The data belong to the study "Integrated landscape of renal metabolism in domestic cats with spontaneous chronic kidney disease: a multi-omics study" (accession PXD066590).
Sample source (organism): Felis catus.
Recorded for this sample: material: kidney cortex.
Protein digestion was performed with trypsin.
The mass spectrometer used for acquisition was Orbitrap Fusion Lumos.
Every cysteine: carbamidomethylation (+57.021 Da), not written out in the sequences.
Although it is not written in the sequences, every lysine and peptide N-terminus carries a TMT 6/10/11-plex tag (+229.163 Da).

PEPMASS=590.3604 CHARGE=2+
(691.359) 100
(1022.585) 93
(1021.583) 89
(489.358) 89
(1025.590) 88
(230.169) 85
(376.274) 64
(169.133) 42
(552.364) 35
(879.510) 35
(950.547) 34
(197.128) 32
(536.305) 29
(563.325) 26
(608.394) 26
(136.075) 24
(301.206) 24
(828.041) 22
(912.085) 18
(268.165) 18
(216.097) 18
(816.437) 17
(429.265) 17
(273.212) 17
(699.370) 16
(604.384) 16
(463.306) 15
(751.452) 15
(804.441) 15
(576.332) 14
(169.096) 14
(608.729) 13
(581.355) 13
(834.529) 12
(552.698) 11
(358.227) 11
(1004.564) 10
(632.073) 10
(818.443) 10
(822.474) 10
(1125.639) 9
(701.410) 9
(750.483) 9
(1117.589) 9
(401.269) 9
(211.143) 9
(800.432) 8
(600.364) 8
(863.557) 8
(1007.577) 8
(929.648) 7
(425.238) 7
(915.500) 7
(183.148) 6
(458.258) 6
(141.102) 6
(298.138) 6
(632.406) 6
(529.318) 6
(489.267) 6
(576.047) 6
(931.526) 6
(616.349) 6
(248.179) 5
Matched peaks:
| m/z | ion |
|---|---|
| 230.169 | intact tag |
| 273.212 | a1 |
| 301.206 | b1 |
| 358.227 | b2 |
| 376.274 | y1 |
| 401.269 | a3 |
| 429.265 | b3 |
| 489.358 | y2 |
| 576.332 | b4 |
| 581.355 | p-H2O++ |
| 604.384 | y3 |
| 691.359 | b5 |
| 751.452 | y4 |
| 804.441 | b6 |
| 879.510 | y6 |
Sequence: AGAFDLK
Est. probability: 99%
Runners-up: none close
Modifications: only the fixed ones
Molecular formula: C49[13C]8H92N10[15N]2O14
Precursor error: -0.2 ppm
Share of listed intensity explained: 37%
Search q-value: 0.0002
Source protein: Delta-aminolevulinic acid dehydratase (ALAD, A0ABI7XYL0)
Position in protein: 291-297
Species: Felis catus
Order taken from the database: none